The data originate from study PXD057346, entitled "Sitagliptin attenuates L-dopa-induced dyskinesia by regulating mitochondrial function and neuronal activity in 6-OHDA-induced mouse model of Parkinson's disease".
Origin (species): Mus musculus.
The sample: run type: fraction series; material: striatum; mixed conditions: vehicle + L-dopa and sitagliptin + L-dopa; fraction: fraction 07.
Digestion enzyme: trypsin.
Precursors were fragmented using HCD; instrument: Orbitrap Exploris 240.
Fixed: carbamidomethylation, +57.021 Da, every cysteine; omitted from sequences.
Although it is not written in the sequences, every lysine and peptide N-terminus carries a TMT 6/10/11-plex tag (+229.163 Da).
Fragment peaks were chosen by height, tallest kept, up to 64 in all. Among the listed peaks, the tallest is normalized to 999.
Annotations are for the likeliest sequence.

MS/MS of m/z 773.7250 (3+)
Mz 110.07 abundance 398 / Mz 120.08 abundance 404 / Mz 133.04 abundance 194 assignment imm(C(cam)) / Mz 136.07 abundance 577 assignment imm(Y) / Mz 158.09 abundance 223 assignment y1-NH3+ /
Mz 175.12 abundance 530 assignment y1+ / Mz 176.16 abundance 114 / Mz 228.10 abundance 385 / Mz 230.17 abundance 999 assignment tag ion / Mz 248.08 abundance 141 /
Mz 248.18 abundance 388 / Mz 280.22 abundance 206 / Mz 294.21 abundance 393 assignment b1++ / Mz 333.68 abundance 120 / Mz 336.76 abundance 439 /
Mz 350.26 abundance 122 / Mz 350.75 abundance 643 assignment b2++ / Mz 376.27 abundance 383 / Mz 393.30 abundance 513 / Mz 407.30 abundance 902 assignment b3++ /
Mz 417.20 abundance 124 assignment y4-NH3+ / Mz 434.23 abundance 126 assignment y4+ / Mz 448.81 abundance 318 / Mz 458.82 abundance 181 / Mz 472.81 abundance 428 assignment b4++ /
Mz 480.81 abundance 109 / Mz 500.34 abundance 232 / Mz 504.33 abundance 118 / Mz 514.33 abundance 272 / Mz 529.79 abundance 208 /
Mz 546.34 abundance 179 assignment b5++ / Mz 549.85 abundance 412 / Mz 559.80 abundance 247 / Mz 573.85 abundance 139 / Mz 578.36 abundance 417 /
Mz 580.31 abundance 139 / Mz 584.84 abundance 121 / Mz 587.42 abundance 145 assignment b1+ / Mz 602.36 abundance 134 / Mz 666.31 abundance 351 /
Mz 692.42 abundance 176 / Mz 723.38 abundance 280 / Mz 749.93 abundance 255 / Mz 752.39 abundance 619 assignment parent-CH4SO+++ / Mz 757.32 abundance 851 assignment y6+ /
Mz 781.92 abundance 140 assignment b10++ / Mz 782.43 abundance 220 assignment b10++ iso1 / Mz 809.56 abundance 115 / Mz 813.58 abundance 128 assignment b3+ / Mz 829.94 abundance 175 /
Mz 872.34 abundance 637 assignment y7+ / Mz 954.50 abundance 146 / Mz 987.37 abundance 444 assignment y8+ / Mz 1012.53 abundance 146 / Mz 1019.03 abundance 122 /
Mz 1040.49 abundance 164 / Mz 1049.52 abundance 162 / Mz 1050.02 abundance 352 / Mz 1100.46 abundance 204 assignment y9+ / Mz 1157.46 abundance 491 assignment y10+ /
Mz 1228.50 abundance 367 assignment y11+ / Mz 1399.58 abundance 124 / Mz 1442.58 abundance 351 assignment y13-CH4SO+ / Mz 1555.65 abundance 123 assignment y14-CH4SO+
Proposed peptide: KLLMM[+15.9949]AGIDDCYTSAR
Reliability: leaning
Other contenders: KLLM[+15.9949]MAGIDDCYTSAR [doubtful]
The peaks do not settle the modification site.